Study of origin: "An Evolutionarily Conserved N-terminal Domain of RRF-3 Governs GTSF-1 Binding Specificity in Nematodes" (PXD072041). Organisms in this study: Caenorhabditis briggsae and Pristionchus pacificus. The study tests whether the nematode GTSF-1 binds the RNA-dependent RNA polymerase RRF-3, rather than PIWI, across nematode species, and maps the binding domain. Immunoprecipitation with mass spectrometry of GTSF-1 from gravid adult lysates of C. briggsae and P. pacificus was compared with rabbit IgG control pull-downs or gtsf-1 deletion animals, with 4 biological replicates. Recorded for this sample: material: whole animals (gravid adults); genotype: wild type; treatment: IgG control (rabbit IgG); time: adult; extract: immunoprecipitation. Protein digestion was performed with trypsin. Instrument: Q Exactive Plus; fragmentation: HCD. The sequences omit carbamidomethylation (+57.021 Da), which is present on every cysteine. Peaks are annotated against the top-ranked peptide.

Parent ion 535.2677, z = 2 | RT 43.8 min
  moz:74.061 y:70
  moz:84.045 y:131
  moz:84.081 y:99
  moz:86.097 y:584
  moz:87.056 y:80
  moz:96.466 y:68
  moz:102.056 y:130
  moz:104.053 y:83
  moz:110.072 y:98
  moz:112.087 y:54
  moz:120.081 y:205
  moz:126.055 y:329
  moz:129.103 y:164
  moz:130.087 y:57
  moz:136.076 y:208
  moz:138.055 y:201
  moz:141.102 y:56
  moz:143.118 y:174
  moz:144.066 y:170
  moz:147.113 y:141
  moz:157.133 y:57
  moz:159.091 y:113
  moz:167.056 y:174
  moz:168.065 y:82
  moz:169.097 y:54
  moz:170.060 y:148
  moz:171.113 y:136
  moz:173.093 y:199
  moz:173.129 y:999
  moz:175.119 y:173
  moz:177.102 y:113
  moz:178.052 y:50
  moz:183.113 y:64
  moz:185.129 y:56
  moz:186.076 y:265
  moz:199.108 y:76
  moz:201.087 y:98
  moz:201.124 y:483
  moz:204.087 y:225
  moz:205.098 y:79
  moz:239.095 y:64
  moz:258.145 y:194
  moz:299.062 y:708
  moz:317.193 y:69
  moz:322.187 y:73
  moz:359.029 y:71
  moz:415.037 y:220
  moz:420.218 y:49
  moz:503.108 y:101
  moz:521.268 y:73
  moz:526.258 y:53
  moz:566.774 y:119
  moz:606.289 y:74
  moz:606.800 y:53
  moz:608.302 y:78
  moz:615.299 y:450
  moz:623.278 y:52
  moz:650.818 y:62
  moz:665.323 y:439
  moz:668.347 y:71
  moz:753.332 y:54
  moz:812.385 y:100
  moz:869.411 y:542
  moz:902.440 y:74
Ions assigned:
immonium T 74.061
immonium L/I 86.097
immonium R-NH3 112.087
immonium F 120.081
a2 173.129
y1 175.119
b2-H2O 183.113
b2 201.124
b3 258.145
y4 420.218
y5 521.268
precursor-H2O++ 526.258
y6 608.302
y7 665.323
y8 812.385
y9 869.411
First choice: SLGFGSTSGTR - 99%
Chemical formula: C44H72N14O17
Theoretical neutral mass: 1068.5200 Da
Matched intensity: 39%
Protein's organism: Pristionchus pacificus
Observed mass: 1068.521 Da